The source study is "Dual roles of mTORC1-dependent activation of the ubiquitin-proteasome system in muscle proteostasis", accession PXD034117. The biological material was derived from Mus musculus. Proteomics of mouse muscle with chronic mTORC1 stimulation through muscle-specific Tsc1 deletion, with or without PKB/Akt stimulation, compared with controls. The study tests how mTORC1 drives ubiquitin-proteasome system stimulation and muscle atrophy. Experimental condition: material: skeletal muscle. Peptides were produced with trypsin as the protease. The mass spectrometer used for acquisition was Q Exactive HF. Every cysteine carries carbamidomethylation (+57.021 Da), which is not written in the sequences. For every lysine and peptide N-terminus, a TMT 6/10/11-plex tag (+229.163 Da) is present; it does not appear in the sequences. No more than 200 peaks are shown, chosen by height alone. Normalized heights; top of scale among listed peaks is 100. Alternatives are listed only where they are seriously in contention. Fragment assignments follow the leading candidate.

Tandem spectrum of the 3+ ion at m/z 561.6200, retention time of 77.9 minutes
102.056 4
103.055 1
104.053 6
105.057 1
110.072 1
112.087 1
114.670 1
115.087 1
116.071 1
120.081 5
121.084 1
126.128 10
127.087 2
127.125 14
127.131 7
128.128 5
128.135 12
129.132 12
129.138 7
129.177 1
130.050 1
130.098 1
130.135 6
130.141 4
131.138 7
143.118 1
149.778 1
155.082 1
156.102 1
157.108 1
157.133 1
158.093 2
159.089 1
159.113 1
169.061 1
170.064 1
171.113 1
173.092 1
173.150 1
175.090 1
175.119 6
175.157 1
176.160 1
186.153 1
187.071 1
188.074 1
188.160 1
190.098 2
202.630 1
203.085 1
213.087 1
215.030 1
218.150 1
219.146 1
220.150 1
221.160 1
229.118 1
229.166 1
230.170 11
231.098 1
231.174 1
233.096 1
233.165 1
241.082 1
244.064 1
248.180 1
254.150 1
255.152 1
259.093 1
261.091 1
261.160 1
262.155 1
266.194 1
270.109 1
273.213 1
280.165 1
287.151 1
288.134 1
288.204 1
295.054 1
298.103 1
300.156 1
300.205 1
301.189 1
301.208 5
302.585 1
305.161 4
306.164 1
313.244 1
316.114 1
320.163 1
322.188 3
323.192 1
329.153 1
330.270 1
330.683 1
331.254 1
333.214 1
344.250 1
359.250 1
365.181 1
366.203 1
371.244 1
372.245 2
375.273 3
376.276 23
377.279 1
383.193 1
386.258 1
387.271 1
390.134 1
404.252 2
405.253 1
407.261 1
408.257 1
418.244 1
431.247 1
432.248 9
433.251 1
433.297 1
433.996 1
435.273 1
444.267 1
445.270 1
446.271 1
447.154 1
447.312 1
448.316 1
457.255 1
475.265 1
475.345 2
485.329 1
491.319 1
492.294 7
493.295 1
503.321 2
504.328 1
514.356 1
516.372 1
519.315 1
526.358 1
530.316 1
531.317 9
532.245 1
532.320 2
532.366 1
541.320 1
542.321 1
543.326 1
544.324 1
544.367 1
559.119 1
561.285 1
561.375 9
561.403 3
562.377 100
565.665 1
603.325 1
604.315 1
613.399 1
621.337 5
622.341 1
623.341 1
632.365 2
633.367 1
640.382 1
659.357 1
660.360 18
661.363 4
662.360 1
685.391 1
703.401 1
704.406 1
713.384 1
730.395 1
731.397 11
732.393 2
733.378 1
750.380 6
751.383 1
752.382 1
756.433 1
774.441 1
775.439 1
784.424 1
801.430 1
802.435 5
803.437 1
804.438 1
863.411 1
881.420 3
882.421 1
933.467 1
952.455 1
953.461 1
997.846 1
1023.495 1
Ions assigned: 175.119 (y1); 322.188 (y2); 435.273 (y3); 492.294 (y4); 621.337 (y5); 750.380 (y6); 881.420 (y7); 952.455 (y8); 1023.495 (y9); 301.208 (b1); 432.248 (b2); 531.317 (b3); 660.360 (b4); 731.397 (b5); 802.435 (b6); 933.467 (b7); 157.108 (y1-H2O); 158.093 (y1-NH3); 305.161 (y2-NH3); 418.244 (y3-NH3); 475.265 (y4-NH3); 603.325 (y5-H2O); 604.315 (y5-NH3); 863.411 (y7-H2O); 713.384 (b5-H2O); 784.424 (b6-H2O); 273.213 (a1); 404.252 (a2); 503.321 (a3); 632.365 (a4); 703.401 (a5); 774.441 (a6); 143.118 (int(GI-CO)); 169.061 (int(EG-H2O)); 171.113 (int(GI)); 175.090 (int(AM-CO)); 187.071 (int(EG)); 203.085 (int(AM)); 229.118 (int(VE)); 231.098 (int(EE-CO)); 233.096 (int(ME-CO)); 233.165 (int(IF-CO)); 241.082 (int(EE-H2O)); 259.093 (int(EE)); 261.091 (int(ME)); 261.160 (int(IF)); 298.103 (int(EEG-H2O)); 300.156 (int(VEA)); 316.114 (int(EEG)); 390.134 (int(MEE)); 447.154 (int(MEEG)); 102.056 (Imm-E); 104.053 (Imm-M); 112.087 (Imm-R-NH3); 120.081 (Imm-F); 230.170 (tag ion); 126.128 (reporter ion); 127.125 (reporter ion); 127.131 (reporter ion); 128.128 (reporter ion); 128.135 (reporter ion); 129.132 (reporter ion); 129.138 (reporter ion); 130.135 (reporter ion); 130.141 (reporter ion); 131.138 (reporter ion); 105.057 (Imm-M isotope); 121.084 (Imm-F isotope); 231.174 (tag ion isotope); 306.164 (y2-NH3 isotope); 323.192 (y2 isotope); 405.253 (a2 isotope); 433.251 (b2 isotope); 493.295 (y4 isotope); 504.328 (a3 isotope); 532.320 (b3 isotope); 622.341 (y5 isotope); 623.341 (y5 2nd isotope); 633.367 (a4 isotope); 661.363 (b4 isotope); 662.360 (b4 2nd isotope); 704.406 (a5 isotope); 751.383 (y6 isotope); 752.382 (y6 2nd isotope); 775.439 (a6 isotope); 803.437 (b6 isotope); 804.438 (b6 2nd isotope); 882.421 (y7 isotope); 953.461 (y8 isotope)
Candidate sequences:
1) AMVEAAMEEGIFR 99%
Modified residues: only the fixed ones | Calculated monoisotopic mass: 1681.8371 Da | Precursor mass error: +0.7 ppm | Matched intensity: 58% | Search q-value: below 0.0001 | Protein match: Voltage-dependent L-type calcium channel subunit alpha-1S (Cacna1s, Q02789) | Observed mass: 1681.838 Da